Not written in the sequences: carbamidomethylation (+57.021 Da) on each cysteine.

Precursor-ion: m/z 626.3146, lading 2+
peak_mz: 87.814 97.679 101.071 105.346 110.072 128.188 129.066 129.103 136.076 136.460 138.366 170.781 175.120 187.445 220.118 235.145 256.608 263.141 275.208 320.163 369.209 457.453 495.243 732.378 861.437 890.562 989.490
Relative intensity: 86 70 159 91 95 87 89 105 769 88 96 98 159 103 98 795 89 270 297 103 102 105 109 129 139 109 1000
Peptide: VYGAEAEAADKK, fairly high
Modified residues: none | Mass error: +0.3 ppm | Share of listed intensity explained: 73% | Measured neutral mass: 1250.615 Da | Order not fixed by the main ion series: V1-Y2, A6-D10
What each peak is: 101.071: int. GA-CO, 129.066: int. GA, 129.103: y1-H2O, 136.076: imm. Y, 235.145: a2, 263.141: b2, 275.208: y2, 320.163: b3, 495.243: y10(2+), 732.378: y7, 861.437: y8, 989.490: y10

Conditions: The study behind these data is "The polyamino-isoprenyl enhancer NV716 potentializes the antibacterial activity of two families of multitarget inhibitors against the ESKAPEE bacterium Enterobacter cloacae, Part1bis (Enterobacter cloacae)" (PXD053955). Species sampled: Enterobacter cloacae. Conditions of this sample: strain: ATCC 23355; material: cell lysate; extract: streptavidin enrichment of click-labelled proteins. Enzymatic digestion was performed using trypsin. MS/MS acquired on Q Exactive Plus. Where isotope peaks gave a fragment's charge, it was converted to its singly charged m/z.